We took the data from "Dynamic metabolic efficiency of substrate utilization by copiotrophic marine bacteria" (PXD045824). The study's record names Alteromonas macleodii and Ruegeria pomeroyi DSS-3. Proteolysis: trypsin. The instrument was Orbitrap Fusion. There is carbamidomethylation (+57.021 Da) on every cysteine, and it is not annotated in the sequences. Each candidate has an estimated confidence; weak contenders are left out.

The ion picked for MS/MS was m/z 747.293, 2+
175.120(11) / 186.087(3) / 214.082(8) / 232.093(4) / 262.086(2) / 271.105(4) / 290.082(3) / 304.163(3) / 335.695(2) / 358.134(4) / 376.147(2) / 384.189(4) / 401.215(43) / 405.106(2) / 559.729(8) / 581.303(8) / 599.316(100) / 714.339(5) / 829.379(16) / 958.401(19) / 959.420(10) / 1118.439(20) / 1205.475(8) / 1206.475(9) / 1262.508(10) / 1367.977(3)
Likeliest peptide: SGSGSCEDDPTPER
Match probability: 0.99
Matched intensity: 94%
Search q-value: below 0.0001
Taxon: Ruegeria pomeroyi
Residues whose order the peaks leave open: S1-S3, P10-T11
Peaks accounted for: y1 (175.120) | b3-18 (214.082) | b3 (232.093) | int(CE-28) (262.086) | b4-18 (271.105) | int(CE) (290.082) | y2 (304.163) | b5-18 (358.134) | b5 (376.147) | y3-17 (384.189) | y3 (401.215) | int(CED) (405.106) | y9^2 (559.729) | y5-18 (581.303) | y5 (599.316) | y6 (714.339) | y7 (829.379) | y8 (958.401) | y9 (1118.439) | y10 (1205.475) | y10 M+1 (1206.475) | y11 (1262.508)